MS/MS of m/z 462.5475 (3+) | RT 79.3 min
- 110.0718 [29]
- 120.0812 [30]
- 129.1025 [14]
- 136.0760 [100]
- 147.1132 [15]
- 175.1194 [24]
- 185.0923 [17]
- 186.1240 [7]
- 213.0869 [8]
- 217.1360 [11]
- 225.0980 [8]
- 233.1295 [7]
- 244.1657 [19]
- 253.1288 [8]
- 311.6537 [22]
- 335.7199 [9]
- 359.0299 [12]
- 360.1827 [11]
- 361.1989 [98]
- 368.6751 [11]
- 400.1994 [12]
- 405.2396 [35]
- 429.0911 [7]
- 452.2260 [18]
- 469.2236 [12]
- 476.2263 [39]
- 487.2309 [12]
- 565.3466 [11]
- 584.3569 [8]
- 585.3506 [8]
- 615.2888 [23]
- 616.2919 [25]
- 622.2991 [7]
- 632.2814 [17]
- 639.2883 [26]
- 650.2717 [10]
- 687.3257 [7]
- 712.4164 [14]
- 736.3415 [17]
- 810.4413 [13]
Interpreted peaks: 175.1194 y(1) | 361.1989 y(2) | 476.2263 y(3) | 639.2883 y(4) | 736.3415 y(5) | 368.6751 y(5)++ | 400.1994 b(3) | 487.2309 b(4) | 469.2236 b(4)-H2O | 632.2814 b(5)-H2O | 225.0980 internal HS | 110.0718 immonium H | 136.0760 immonium Y
Best hit: YVHSYPYDWR
Assignment confidence: 0.99
Modified residues: none
Chemical formula: C67H84N16O17
Monoisotopic mass: 1384.6200 Da
Precursor error: +0.5 ppm
Cleavages seen: 7 of 9
Protein's organism: Gallus gallus
Observed mass: 1384.621 Da
Residues whose order the peaks leave open: Y1-H3

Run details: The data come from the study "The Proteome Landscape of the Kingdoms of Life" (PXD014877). Sample conditions: organism: Gallus gallus; fraction: high-pH fraction 7. Proteolysis: trypsin. Measured on Q Exactive (HCD).